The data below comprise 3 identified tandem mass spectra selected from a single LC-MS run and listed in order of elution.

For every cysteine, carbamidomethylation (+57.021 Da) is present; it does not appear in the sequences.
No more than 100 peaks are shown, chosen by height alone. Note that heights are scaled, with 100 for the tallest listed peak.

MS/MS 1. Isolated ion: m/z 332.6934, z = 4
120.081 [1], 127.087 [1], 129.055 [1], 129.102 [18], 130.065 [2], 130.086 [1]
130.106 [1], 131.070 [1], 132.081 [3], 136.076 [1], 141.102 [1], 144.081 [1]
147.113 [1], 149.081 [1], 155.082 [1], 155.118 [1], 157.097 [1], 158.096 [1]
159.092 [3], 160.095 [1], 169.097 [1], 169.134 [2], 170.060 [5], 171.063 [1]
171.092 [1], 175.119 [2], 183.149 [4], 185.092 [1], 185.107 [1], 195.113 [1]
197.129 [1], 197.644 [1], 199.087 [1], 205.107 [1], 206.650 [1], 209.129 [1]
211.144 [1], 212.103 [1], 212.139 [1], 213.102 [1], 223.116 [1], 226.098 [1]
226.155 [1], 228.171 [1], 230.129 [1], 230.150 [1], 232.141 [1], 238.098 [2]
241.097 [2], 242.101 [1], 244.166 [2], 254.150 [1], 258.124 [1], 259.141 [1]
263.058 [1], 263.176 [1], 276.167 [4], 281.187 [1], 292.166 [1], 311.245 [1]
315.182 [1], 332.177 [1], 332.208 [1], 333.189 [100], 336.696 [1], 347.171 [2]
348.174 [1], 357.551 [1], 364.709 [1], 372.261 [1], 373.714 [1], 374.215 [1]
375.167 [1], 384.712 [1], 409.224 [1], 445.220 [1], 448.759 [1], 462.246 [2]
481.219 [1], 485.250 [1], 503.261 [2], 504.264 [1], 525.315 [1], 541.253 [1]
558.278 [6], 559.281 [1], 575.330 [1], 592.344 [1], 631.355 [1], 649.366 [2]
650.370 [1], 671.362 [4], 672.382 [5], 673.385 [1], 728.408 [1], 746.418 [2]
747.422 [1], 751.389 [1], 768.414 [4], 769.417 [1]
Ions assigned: y1-H2O at 129.102, imm(W) at 159.092, y7 at 746.418, y2 at 244.166, y6 at 649.366, y2-H2O at 226.155, y7 2+ at 373.714, imm(Y) at 136.076, y7 M+1 at 747.422, y1 at 147.113, y1-H2O M+1 at 130.106, y6 M+1 at 650.370, y1-NH3 at 130.086, a2 at 230.129, y7 2+ M+1 at 374.215, y3 at 372.261, y10 3+ at 357.551, b2 at 258.124, y5 at 592.344, imm(W) M+1 at 160.095
Sequences that fit: {"WAPVKPGGYKPK": "90%"}

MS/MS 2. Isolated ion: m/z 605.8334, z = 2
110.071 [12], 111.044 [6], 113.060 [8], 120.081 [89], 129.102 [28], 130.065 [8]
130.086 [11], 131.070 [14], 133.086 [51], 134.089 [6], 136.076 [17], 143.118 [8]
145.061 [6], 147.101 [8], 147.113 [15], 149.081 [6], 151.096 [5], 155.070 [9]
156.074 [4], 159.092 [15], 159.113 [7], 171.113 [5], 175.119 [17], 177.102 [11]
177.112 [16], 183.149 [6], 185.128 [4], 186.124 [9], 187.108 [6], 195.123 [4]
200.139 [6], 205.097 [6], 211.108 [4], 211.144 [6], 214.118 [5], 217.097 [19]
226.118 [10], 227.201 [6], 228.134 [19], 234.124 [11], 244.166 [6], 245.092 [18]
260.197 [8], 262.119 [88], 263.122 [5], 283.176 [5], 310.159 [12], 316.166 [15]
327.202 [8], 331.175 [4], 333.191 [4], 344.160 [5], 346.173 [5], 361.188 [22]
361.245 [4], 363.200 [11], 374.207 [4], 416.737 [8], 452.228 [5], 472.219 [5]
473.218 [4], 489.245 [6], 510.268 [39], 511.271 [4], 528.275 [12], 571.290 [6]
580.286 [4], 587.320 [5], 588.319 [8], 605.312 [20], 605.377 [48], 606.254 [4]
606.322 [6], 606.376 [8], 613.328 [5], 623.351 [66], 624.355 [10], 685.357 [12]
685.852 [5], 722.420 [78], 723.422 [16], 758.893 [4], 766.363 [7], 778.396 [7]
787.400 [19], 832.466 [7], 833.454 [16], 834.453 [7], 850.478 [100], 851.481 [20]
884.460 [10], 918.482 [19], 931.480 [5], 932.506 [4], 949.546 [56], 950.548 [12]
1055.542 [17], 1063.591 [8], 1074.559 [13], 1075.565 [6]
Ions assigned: y7 at 850.478, imm(F) at 120.081, b2 at 262.119, y6 at 722.420, y5 at 623.351, y8 at 949.546, y4 at 510.268, b3 at 361.188, y7 M+1 at 851.481, int. VQ at 228.134, b2-NH3 at 245.092, y1 at 175.119, y7-NH3 at 833.454, y6 M+1 at 723.422, y8 M+1 at 950.548, a2 at 234.124, y3 at 363.200, y5 M+1 at 624.355, int. NV-CO at 186.124, b5 at 588.319, y9 at 1063.591, y7-H2O 2+ at 416.737, int. VQV at 327.202, y7-H2O at 832.466, y7-NH3 M+1 at 834.453, b5-NH3 at 571.290, b4 at 489.245, int. VQ-CO at 200.139, b4-NH3 at 472.219, b2 M+1 at 263.122, int. NV at 214.118, y3-NH3 at 346.173, b3-NH3 at 344.160, a3 at 333.191, y4 M+1 at 511.271
Sequences that fit: {"FNVQVIFSTR": "99%"}

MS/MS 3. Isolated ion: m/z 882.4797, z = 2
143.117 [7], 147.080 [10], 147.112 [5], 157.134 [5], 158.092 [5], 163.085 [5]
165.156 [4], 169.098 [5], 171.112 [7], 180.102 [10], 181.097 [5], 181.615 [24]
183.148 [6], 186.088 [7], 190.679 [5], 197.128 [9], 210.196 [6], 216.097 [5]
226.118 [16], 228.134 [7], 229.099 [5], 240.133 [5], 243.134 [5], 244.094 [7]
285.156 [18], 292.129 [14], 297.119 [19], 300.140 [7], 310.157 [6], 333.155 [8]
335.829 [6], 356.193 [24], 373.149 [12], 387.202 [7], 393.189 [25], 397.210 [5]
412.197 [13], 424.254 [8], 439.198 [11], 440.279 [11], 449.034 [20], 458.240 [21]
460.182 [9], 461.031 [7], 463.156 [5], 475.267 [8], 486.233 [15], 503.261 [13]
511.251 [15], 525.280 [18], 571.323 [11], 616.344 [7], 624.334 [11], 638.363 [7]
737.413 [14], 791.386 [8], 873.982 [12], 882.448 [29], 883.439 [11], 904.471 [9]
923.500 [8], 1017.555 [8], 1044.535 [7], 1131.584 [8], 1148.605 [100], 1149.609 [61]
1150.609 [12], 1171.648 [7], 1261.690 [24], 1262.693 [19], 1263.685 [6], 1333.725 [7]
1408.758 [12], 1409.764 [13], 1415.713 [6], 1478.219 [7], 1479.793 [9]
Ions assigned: y9 at 1148.605, y9 M+1 at 1149.609, b4 at 356.193, y10 at 1261.690, y10 M+1 at 1262.693, b3 at 285.156, int. LPQW at 525.280, b5-NH3 at 486.233, y4 at 511.251, y6 at 737.413, y11 M+1 at 1409.764, b5 at 503.261, int. PQW at 412.197, y11 at 1408.758, y9 M+2 at 1150.609, y5 at 624.334, y12 at 1479.793, y7 at 923.500, y9-NH3 at 1131.584, a5 at 475.267, int. NAF at 333.155, a2 at 143.117, b6 at 616.344, b2 at 171.112, int. PQWLI at 638.363, y3 at 397.210, y1 at 147.112
Sequences that fit: {"GLNAFLPQWLINSYK": "99%"}

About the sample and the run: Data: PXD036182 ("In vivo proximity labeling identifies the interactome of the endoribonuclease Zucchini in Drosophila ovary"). Material from Drosophila melanogaster was analysed. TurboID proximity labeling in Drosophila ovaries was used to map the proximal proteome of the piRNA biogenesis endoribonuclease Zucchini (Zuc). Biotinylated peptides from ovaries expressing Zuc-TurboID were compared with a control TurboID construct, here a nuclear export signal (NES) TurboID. Experimental condition: material: ovary; extract: streptavidin-enriched biotinylated peptides. The enzyme used for digestion was trypsin. Peptides were fragmented with HCD and the spectra were recorded on Orbitrap Eclipse.